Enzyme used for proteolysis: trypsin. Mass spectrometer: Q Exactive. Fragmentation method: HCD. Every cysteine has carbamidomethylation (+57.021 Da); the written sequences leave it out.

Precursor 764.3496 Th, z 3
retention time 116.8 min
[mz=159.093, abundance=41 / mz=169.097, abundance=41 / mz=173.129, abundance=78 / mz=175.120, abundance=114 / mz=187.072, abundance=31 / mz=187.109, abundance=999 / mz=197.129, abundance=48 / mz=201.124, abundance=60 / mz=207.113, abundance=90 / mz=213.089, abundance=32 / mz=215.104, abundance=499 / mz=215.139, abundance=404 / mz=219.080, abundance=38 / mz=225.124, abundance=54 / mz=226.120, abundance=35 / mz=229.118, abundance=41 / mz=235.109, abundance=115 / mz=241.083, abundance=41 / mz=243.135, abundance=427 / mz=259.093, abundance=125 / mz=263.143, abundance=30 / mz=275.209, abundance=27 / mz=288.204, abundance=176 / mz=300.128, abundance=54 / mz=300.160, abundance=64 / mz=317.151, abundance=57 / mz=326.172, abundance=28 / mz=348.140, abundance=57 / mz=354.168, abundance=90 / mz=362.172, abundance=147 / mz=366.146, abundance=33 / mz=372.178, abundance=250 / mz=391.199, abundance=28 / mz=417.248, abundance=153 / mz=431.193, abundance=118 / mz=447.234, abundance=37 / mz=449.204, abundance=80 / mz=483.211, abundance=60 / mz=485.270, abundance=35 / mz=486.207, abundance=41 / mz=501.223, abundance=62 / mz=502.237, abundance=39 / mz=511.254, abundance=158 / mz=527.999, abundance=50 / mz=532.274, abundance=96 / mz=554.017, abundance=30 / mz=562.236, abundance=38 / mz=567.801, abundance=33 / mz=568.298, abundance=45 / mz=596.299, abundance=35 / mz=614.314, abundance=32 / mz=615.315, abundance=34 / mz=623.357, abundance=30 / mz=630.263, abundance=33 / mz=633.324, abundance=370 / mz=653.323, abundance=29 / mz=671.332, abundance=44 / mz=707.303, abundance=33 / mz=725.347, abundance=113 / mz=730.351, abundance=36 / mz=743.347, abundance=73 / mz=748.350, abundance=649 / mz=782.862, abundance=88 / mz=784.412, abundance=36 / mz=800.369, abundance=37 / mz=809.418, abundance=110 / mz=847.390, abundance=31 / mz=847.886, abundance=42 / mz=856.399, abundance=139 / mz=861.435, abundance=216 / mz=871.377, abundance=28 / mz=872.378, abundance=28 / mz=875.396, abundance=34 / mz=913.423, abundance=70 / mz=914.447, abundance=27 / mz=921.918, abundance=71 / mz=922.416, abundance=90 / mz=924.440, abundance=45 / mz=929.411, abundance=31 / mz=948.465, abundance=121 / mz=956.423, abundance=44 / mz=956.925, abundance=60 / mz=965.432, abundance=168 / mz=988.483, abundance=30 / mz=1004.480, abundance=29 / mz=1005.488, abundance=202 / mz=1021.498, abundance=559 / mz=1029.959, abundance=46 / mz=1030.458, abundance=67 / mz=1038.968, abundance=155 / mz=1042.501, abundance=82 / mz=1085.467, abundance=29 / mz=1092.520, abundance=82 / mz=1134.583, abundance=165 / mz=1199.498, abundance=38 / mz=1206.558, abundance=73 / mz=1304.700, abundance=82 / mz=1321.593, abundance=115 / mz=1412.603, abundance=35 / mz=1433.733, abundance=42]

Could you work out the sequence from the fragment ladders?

Precursor m/z 764.3496, charge 3+, neutral mass 2290.027 Da.

y-ion series, C-terminus onward, starting at 19.018 (water plus a proton):
y1 175.120: +156.102 = R
y2 288.204: +113.084 = L/I
y3 417.248: +129.044 = E
y4 532.274: +115.026 = D
y5 633.324: +101.050 = T
y6 748.350: +115.026 = D
y7 861.435: +113.085 = L/I
y8 948.465: +87.030 = S
y9 1005.488: +57.023 = G
y10 1092.520: +87.032 = S
y11 1206.558: +114.038 = N
y12 1321.593: +115.035 = D
Spacing between the final y ion and MH+: 969.44 = a gap, not read here

Here is the b series, read from the N-terminus and starting from a proton (1.007):
b2 215.104: +214.097 = a gap consistent with D + V
b3 362.172: +147.068 = F
b4 449.204: +87.032 = S
b? 1085.467: +636.263 = a gap, not read here
b? 1199.498: +114.031 = N

b 449.204 plus y 1321.593 differs from the neutral mass plus two protons by 521.24 = a gap, not read here

Sequence with mass gaps: <214.097>FS<521.24>DNSGSLDTDELR. L is written for L/I.

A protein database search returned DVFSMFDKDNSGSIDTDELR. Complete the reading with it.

214.097 = DV (calculated 214.095)
521.24 = MFDK (calculated 521.231)
Peptide mass: 2290.006 Da (calculated).

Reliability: firm, 99%
Labelled peaks: 173.129 SI-CO internal, 175.120 y1, 187.109 a2, 201.124 SI internal, 207.113 FS-CO internal, 215.104 b2, 219.080 SM internal, 229.118 ID internal, 235.109 FS internal, 288.204 y2, 362.172 b3, 391.199 FDK internal, 417.248 y3, 431.193 b4-H2O, 449.204 b4, 532.274 y4, 562.236 b5-H2O, 615.315 y5-H2O, 633.324 y5, 725.347 y13++, 748.350 y6, 782.862 y14++, 847.390 y15-H2O++, 847.886 y15-NH3++, 856.399 y15++, 861.435 y7, 871.377 b16-H2O++, 921.918 y16++, 922.416 y16++ 13C, 948.465 y8, 956.423 y17-H2O++, 956.925 y17-NH3++, 965.432 y17++, 1005.488 y9, 1029.959 y18-H2O++, 1030.458 y18-NH3++, 1038.968 y18++, 1085.467 b9, 1092.520 y10, 1199.498 b10, 1206.558 y11, 1321.593 y12
Probably co-isolated: IEELEELEGILPDGENSFKK, 3+, precursor 763.73. Ions: 243.135 b2, 275.209 y2, 372.178 b3, 623.357 y5, 743.347 b6, 809.418 y7, 924.440 y8, 1021.498 y9, 1042.501 b9, 1134.583 y10, 1433.733 y13